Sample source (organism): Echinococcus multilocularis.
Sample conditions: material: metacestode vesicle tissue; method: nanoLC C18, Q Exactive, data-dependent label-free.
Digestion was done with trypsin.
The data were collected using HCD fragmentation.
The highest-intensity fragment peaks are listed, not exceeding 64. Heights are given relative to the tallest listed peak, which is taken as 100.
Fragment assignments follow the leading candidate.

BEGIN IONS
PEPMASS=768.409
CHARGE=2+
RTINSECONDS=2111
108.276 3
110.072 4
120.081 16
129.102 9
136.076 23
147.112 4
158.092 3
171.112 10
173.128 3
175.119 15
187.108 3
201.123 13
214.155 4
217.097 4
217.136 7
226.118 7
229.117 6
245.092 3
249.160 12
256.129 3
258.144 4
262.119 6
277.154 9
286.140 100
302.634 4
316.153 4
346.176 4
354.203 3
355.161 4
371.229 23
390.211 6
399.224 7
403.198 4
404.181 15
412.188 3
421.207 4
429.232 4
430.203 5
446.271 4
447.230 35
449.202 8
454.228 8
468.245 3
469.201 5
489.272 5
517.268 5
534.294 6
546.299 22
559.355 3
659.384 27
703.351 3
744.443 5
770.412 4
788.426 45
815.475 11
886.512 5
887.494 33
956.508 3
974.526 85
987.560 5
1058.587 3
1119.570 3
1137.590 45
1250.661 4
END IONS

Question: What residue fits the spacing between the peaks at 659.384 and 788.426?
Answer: The match is glutamate (E): gap 129.042, residue mass 129.043.

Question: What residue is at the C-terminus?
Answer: R, that is, arginine.

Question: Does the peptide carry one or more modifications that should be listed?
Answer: Modifications to report: none.

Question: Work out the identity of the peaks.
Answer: 136.08 Y immonium; 158.09 y1-NH3; 171.11 b2; 175.12 y1; 187.11 internal SV; 201.12 internal DL-CO; 229.12 internal DL; 249.16 internal LY-CO; 258.14 a3; 277.15 internal LY; 286.14 b3; 316.15 internal SVE; 371.23 a4; 390.21 y4; 399.22 b4; 429.23 internal SVEL; 430.20 y5-NH3; 447.23 y5; 449.20 internal GDLY; 546.30 y6; 659.38 y7; 703.35 y14-NH3++; 770.41 y8-H2O; 788.43 y8; 887.49 y9; 956.51 y10-H2O; 974.53 y10; 1119.57 y11-H2O; 1137.59 y11

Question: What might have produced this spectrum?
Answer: LGDLYSVELVGGGTR 0.99

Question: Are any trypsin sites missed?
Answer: Zero missed sites.